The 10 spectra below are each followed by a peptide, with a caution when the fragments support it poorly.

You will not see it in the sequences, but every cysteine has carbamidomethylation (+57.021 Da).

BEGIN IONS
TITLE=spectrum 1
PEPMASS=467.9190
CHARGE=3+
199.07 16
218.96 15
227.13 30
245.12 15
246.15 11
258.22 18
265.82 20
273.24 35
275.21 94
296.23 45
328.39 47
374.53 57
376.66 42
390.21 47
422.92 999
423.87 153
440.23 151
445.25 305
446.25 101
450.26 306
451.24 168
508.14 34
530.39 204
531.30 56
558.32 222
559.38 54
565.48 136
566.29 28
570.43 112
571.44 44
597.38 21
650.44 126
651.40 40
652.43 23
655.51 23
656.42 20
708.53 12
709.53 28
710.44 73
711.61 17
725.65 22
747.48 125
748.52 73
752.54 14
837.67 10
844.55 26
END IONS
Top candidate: [Delta:H(2)C(2)]-VFDGIPPPYDKK
Match confidence: high
Modifications: an acetaldehyde adduct on the N-terminus
Error: +0.8 ppm
Fragment ions:
ion	m/z
y7^2	422.92
b4	445.25
b5	558.32
a5	530.39
y10^2	565.48
y5	650.44
y6	747.48
b4 13C	446.25
y2	275.21
y6 13C	748.52
y6^2	374.53
b5 13C	559.38
b6^2	328.39
y3	390.21
y5 13C	651.40
b2	273.24
y7	844.55
b6	655.51

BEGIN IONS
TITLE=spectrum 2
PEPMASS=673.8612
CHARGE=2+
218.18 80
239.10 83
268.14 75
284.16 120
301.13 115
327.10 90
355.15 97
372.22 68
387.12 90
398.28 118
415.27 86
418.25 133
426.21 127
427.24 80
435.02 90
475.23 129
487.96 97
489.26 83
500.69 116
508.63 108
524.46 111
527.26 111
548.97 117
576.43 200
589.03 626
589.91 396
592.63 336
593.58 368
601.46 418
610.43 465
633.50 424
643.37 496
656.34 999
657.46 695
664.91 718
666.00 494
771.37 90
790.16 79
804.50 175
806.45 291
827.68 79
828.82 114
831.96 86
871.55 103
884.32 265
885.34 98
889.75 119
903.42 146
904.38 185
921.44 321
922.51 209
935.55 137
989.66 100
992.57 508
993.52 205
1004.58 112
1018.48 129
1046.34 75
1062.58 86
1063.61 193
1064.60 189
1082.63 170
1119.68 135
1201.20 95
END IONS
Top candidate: GILAADE[Methyl]STGSIAK
Match confidence: high
Modifications: methylation on E7
Error: -0.8 ppm
Fragment ions:
ion	m/z
parent-H2O^2	664.91
y12^2	589.03
y10	992.57
y9	921.44
y8	806.45
y9 13C	922.51
y10 13C	993.52
y6	576.43
y11	1063.61
y4	418.25
y5	475.23
b5	426.21
b3	284.16
a5	398.28
b8	771.37
y2	218.18

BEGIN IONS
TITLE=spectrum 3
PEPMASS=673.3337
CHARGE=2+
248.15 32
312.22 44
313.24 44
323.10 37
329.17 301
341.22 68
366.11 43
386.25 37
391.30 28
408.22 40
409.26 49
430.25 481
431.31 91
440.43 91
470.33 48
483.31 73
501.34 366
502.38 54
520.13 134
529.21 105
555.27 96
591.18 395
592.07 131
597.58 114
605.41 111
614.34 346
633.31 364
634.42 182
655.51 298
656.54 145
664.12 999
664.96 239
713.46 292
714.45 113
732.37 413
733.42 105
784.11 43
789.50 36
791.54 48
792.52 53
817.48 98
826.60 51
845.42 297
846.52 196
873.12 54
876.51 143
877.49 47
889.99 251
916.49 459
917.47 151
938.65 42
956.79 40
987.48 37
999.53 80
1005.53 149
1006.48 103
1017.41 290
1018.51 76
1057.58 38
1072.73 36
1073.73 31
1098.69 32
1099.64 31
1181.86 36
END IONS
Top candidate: [Delta:H(2)C(2)]-M[Oxidation]GCEIVIATPGR
Match confidence: high
Modifications: an acetaldehyde adduct on the N-terminus and oxidation on M1
Error: -0.1 ppm
Fragment ions:
ion	m/z
parent-H2O^2	664.12
y4	430.25
b8	916.49
b6	732.37
y5	501.34
b5	633.31
y6	614.34
y3	329.17
b7	845.42
y7	713.46
b9	1017.41
b7 13C	846.52
b5 13C	634.42
b8 13C	917.47
b4	520.13
y7 13C	714.45
b6 13C	733.42
y4 13C	431.31
b9-H2O	999.53
b9 13C	1018.51
y5-H2O	483.31
y5 13C	502.38
y8	826.60
y3-NH3	312.22
y9-NH3	938.65

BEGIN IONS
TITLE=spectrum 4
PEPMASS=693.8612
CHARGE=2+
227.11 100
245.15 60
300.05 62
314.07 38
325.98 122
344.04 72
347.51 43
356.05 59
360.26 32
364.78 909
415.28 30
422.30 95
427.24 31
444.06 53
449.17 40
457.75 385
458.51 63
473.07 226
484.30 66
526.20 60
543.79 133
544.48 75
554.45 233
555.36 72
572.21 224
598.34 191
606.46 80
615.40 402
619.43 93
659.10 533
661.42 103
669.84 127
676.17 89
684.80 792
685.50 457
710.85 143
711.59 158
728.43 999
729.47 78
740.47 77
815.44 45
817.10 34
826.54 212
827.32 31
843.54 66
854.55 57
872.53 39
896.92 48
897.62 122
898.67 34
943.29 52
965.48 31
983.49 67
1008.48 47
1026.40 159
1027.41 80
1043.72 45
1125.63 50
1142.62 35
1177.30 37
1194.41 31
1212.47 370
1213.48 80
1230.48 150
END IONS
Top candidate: [Delta:H(2)C(2)]-MSVEADINGLRR
Match confidence: high
Modifications: an acetaldehyde adduct on the N-terminus
Error: -0.5 ppm
Fragment ions:
ion	m/z
y6	728.43
y6^2	364.78
parent-H2O^2	684.80
b6	659.10
y5 or y11^2	615.40
y8^2	457.75
b11	1212.47
b4	473.07
y10^2	572.21
y9-NH3	1026.40
b3-H2O	325.98
b2-H2O	227.11
y7^2	422.30
b11 13C	1213.48
y9-NH3 13C	1027.41
y6 13C	729.47
b3	344.04
y7	843.54
y4-NH3	484.30
b2	245.15
b5-H2O	526.20
y3	444.06
b9	943.29
y10-NH3	1125.63
y2-NH3	314.07
y10	1142.62
y3-NH3	427.24
b11-H2O	1194.41

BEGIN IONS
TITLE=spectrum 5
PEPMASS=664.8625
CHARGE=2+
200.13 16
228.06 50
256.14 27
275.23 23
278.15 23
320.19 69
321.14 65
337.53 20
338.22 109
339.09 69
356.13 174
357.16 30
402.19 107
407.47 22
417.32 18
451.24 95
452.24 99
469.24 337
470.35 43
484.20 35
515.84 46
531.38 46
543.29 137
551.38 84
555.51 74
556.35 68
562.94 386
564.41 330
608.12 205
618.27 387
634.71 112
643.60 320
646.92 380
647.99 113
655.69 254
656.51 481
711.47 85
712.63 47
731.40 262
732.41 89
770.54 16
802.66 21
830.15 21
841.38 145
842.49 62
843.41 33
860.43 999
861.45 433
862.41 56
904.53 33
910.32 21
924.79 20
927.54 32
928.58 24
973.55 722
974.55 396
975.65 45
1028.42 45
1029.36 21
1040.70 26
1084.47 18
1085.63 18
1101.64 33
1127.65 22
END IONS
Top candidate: [Delta:H(2)C(2)]-NSKIEISELNR
Match confidence: moderate
Fragment ions:
ion	m/z
y7	860.43
y8	973.55
y7 13C	861.45
y8 13C	974.55
y5	618.27
b4	469.24
y6	731.40
parent-H2O^2	655.69
b3	356.13
b3-H2O	338.22
y3	402.19
b4-NH3	452.24
b4-H2O	451.24
y6 13C	732.41
b6	711.47
y9^2	551.38
b2	228.06
b6 13C	712.63
y4	531.38
b4 13C	470.35
y9	1101.64
b8	927.54
b3 13C	357.16
b8 13C	928.58
a2	200.13

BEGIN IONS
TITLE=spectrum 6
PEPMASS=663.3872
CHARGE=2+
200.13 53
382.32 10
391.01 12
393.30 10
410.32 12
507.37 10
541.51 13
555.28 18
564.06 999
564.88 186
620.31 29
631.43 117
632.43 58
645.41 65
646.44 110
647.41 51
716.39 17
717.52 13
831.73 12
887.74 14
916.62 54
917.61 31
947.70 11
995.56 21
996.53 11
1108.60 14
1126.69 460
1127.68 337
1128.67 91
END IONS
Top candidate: AQPLSLE[Methyl]ELLAK
Match confidence: very low
Other possibilities: AQPLSLEE[Methyl]LLAK (very low)
Fragment ions (best match):
ion	m/z
y10^2	564.06
y10	1126.69
y10 13C	1127.68
y8	916.62
y8 13C	917.61
b9	995.56
b9 13C	996.53

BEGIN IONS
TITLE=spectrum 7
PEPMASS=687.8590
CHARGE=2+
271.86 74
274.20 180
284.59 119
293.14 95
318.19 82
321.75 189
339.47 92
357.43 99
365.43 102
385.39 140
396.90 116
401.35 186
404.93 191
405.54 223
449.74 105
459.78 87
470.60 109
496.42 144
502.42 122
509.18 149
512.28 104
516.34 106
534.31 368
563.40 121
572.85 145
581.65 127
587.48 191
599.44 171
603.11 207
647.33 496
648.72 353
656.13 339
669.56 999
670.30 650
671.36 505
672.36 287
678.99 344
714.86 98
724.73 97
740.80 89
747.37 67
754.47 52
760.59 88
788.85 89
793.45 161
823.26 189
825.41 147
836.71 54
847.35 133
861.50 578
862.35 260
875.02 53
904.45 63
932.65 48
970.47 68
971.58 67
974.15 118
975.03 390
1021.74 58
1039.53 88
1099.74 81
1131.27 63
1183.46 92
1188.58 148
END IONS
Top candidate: EGDVLTLLESE[Methyl]R
Match confidence: high
Modifications: methylation on E11
Error: -0.3 ppm
Fragment ions:
ion	m/z
y7	861.50
y5	647.33
y4	534.31
parent-H2O^2	678.99
y7 13C	862.35
b4	401.35
a3	274.20
y10	1188.58
b5-H2O	496.42
y4-H2O	516.34
b10-H2O	1039.53
y6	760.59
y2	318.19
b9	970.47

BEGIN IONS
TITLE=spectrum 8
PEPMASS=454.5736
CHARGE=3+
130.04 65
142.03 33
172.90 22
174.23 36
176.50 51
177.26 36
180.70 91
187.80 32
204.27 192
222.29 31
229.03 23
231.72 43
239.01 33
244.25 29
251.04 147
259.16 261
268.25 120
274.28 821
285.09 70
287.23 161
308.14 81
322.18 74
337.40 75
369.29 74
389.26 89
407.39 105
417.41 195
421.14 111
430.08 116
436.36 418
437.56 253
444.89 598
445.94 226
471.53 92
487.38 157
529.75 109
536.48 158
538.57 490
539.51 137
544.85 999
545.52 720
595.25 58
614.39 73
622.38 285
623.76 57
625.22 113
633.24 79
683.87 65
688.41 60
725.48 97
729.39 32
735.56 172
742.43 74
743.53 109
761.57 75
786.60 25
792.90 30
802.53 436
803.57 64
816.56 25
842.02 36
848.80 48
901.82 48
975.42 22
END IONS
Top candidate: [Delta:H(2)C(2)]-LFNLSKEDDVR
Match confidence: low
Fragment ions:
ion	m/z
b9^2	544.85
y2	274.28
y9^2	538.57
a2	259.16
b2	287.23
b8^2	487.38
b7^2	430.08
y3	389.26
y5-H2O^2	308.14
y5	633.24
y6	761.57
b6	729.39

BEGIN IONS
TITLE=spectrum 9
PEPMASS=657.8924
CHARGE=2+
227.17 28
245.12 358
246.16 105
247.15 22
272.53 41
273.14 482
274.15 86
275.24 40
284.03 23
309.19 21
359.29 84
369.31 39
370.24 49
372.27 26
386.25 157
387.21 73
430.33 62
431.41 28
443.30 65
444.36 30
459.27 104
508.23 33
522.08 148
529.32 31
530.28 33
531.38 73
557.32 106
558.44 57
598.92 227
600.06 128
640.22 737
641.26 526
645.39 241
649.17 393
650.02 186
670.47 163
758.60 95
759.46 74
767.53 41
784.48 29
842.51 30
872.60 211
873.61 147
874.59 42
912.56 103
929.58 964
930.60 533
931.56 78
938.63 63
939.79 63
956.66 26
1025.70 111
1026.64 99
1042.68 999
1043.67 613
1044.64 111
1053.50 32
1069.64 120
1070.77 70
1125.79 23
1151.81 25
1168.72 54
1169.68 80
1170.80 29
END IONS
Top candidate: [Delta:H(2)C(2)]-VFIGNLNTAIVK
Match confidence: low
Other possibilities: [Delta:H(2)C(2)]-VFIGNLNTALVK (low)
Fragment ions (best match):
ion	m/z
y10	1042.68
y9	929.58
y10 13C	1043.67
y9 13C	930.60
b2	273.14
parent-H2O^2	649.17
a2	245.12
y6	645.39
y8	872.60
b6	670.47
b3	386.25
y10^2	522.08
y8 13C	873.61
b10	1069.64
y10-NH3	1025.70
b5	557.32
y2	246.16
y9-NH3	912.56
y7	758.60
y3	359.29
y5	531.38
b10 13C	1070.77
b4	443.30
b9-H2O	938.63
y4	430.33
b11	1168.72
b7-NH3	767.53
a5	529.32
b7	784.48
b9	956.66
b11-NH3	1151.81

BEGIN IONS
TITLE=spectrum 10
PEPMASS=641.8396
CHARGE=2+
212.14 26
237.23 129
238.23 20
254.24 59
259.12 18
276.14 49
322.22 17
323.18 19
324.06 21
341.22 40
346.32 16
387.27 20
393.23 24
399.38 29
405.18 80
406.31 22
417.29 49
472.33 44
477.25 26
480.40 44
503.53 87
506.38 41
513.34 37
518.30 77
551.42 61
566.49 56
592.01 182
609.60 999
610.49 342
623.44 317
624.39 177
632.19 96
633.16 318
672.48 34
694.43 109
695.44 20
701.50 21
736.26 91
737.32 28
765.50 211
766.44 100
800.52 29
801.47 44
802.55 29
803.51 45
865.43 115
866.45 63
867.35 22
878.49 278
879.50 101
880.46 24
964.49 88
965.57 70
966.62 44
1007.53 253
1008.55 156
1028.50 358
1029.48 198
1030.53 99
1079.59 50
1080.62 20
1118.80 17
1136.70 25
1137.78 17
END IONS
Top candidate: M[Oxidation]KEIAE[Methyl]AYLGK
Match confidence: high
Modifications: oxidation on M1 and methylation on E6
Error: +0.6 ppm
Fragment ions:
ion	m/z
parent-H2O^2	633.16
y8	878.49
y9	1007.53
y7	765.50
y9 13C	1008.55
y6	694.43
y8 13C	879.50
y7 13C	766.44
b3	405.18
b4	518.30
y5	551.42
b9	1079.59
b2	276.14
b7	803.51
y4	480.40
b10	1136.70
b3 13C	406.31
b9 13C	1080.62
y6 13C	695.44
b3-H2O	387.27
b2-NH3	259.12
b10 13C	1137.78

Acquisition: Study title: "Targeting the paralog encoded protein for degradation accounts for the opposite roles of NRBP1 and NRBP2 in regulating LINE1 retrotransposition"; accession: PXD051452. Taxon: Homo sapiens. The study asks how the paralogous pseudokinases NRBP1 and NRBP2 regulate LINE1 retrotransposition. Endogenous NRBP1/2 was immunoprecipitated from MCF-7 cells with an antibody recognising both proteins and compared with a normal rabbit IgG control, in three replicates, to define the interactome. Digestion protease: trypsin. The fragment scans are low resolution (about ±0.5 m/z).